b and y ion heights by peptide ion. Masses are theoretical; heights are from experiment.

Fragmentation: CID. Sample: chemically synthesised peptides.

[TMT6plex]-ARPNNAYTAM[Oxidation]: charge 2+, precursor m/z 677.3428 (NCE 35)
• 1188.632 15% "b9"
• 1117.595 15% "b8"
• 1053.478 2% "y9"
• 1016.547 25% "b7"
• 897.377 5% "y8"
• 853.484 9% "b6"
• 782.447 3% "b5"
• 594.820 100% "b9++"
• 572.238 3% "y5"
• 559.301 56% "b8++"
• 508.777 21% "b7++"
• 501.201 3% "y4"
• 457.308 7% "b2"
• 427.246 7% "b6++"
• 391.727 3% "b5++"
• 338.138 4% "y3"
• 301.207 1% "b1"
• 237.090 5% "y2"

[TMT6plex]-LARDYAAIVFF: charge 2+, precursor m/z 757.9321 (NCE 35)
• 1202.709 20% "b9"
• 1172.610 1% "y10"
• 1103.641 18% "b8"
• 990.557 8% "b7"
• 919.520 2% "b6"
• 685.419 7% "b4"
• 675.393 65% "b10++"
• 601.858 100% "b9++"
• 552.324 51% "b8++"
• 495.782 15% "b7++"
• 460.264 2% "b6++"
• 343.254 3% "b1"
• 313.155 7% "y2"

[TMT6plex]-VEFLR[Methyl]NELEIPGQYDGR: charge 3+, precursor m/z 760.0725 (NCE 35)
• 1486.847 23% "b10"
• 1390.660 1% "y12"
• 1373.763 10% "b9"
• 1244.720 1% "b8"
• 1147.574 6% "y10"
• 1131.636 2% "b7"
• 1052.549 5% "b16++"
• 1034.490 3% "y9"
• 1024.039 100% "b15++"
• 975.489 14% "y16++"
• 966.525 7% "b14++"
• 910.968 8% "y15++"
• 905.448 9% "y8"
• 888.550 2% "b5"
• 884.993 12% "b13++"
• 837.434 1% "y14++"
• 820.964 4% "b12++"
• 792.363 27% "y7"
• 743.927 35% "b10++"
• 718.434 7% "b4"
• 695.311 3% "y6"
• 687.385 62% "b9++"
• 638.289 1% "y5"
• 622.864 7% "b8++"
• 605.350 3% "b3"
• 566.322 14% "b7++"
• 510.231 2% "y4"
• 501.800 2% "b6++"
• 458.281 5% "b2"
• 453.227 1% "y8++"
• 444.779 3% "b5++"
• 396.685 3% "y7++"
• 347.167 3% "y3"
• 329.239 4% "b1"
• 232.140 19% "y2"